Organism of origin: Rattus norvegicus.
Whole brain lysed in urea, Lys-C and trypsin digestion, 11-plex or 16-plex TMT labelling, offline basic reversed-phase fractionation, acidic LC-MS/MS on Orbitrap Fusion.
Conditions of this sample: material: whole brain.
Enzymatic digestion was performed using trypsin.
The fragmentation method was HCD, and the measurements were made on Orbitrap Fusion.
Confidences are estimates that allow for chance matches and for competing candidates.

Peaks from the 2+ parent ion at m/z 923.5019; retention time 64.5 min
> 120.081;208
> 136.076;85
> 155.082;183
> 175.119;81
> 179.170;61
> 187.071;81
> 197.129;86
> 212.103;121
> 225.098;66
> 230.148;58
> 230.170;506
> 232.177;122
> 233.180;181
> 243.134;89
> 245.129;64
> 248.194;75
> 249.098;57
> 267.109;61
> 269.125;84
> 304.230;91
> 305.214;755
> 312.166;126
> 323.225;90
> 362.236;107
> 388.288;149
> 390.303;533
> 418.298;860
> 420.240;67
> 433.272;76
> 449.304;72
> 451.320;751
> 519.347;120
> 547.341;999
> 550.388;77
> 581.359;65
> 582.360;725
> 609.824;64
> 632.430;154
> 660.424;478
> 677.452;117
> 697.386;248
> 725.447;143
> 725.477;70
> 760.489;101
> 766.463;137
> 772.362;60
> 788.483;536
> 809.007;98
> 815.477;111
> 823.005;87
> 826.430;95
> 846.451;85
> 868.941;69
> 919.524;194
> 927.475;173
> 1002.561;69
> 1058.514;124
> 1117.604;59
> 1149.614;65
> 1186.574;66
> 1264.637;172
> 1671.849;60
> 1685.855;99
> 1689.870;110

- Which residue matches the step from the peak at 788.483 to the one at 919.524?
  The observed gap, 131.041, agrees with the residue mass of methionine (M), 131.040.

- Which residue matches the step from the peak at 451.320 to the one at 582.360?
  Measured gap 131.040 versus residue mass 131.040: a match to methionine (M).

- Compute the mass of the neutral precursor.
  1844.989 Da, obtained as 2 × (m/z − 1.00728).

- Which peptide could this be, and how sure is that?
  [TMTpro]-LELQMTEDMK[TMTpro] - near certain

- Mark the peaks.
  547.34 b2; 418.30 b1; 305.21 whole tag; 451.32 y1; 582.36 y2; 788.48 b4; 390.30 a1; 660.42 b3; 697.39 y3; 919.52 b5; 927.48 y5; 1264.64 b8; 632.43 a3; 1058.51 y6; 519.35 a2; 760.49 a4; 826.43 y4; 243.13 int EL; 1002.56 b6-H2O; 1186.57 y7; 1149.61 b7

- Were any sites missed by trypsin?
  None present.

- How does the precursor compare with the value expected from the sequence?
  The m/z calculates to 923.5009, so the error is +1.1 ppm.